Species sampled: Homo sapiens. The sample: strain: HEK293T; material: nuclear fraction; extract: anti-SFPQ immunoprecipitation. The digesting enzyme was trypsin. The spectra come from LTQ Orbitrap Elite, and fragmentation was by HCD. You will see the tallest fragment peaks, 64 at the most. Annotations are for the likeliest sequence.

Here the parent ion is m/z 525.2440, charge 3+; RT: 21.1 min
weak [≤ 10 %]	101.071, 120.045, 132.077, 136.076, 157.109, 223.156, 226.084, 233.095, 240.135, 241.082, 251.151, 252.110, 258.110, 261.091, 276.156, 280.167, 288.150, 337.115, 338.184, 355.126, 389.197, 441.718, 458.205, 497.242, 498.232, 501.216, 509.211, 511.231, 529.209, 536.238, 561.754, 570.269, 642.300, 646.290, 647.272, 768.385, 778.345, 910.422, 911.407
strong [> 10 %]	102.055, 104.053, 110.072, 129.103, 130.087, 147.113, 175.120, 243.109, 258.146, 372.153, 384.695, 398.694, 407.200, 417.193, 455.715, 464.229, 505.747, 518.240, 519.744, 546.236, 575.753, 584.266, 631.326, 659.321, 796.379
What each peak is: y1 147.11, y2 276.16, y3 407.20, y4 536.24, y6 778.35, y7++ 458.21, b2 288.15, b3 417.19, b4 546.24, b5 659.32, b6 796.38, b6++ 398.69, b7 910.42, b7++ 455.72, b8++ 519.74, b9++ 584.27, y1-H2O 129.10, y1-NH3 130.09, y2-H2O 258.15, y5-H2O 646.29, y5-NH3 647.27, y9-H2O++ 570.27, b4-NH3 529.21, b5-NH3 642.30, b8-NH3++ 511.23, b9-NH3++ 575.75, a3 389.20, a4 518.24, a5 631.33, a6 768.39, LH-CO internal 223.16, ME-CO internal 233.10, NQ internal 243.11, LH internal 251.15, HN internal 252.11, QE internal 258.11, ME internal 261.09, NQE internal 372.15, HNQE internal 509.21, imm Q 101.07, imm E 102.06, imm M 104.05, imm H 110.07
Top candidate: RMEELHNQEMQ(+0.98)K, probability 99%
Modified residues: deamidation on Q11
Chemical formula: C63H104N20O23S2
Taxon: Homo sapiens
Neutral mass: 1572.710 Da
Order not shown by the fragments: R1-M2